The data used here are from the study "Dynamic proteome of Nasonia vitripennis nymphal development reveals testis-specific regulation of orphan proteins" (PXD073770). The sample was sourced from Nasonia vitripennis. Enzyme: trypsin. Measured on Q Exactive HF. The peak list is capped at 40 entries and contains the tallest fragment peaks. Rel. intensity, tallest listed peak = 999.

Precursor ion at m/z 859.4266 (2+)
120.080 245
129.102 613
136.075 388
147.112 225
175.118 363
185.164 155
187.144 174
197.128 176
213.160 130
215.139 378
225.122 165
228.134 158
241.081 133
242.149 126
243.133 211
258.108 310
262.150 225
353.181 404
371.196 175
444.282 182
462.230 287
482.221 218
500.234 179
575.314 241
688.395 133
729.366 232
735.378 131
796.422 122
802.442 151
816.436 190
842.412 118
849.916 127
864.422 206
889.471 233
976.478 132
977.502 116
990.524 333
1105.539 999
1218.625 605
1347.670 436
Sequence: EIQELDTSNIIAESR, 90%
Chemical formula: C71H120N20O29; Error: -8.4 ppm; Intensity explained: 65%; Cleavages seen: 12 of 14; Protein: Histone chaperone domain-containing protein (100679697, A0A7M7IXE8); Residues: 468-482; Order not shown by the fragments: E1-I2, A12-E13
Peak assignments:
- 1105.54: y10
- 1218.63: y11
- 1347.67: y12
- 353.18: b3-H2O
- 215.14: a2
- 175.12: y1
- 990.52: y9
- 258.11: internal-QE
- 462.23: y4
- 575.31: y5
- 889.47: y8
- 729.37: y13-H2O 2+
- 262.15: y2
- 482.22: b4-H2O
- 243.13: b2
- 500.23: b4
- 371.20: b3
- 225.12: b2-H2O
- 228.13: internal-NI
- 802.44: y7
- 688.40: y6
- 242.15: internal-IQ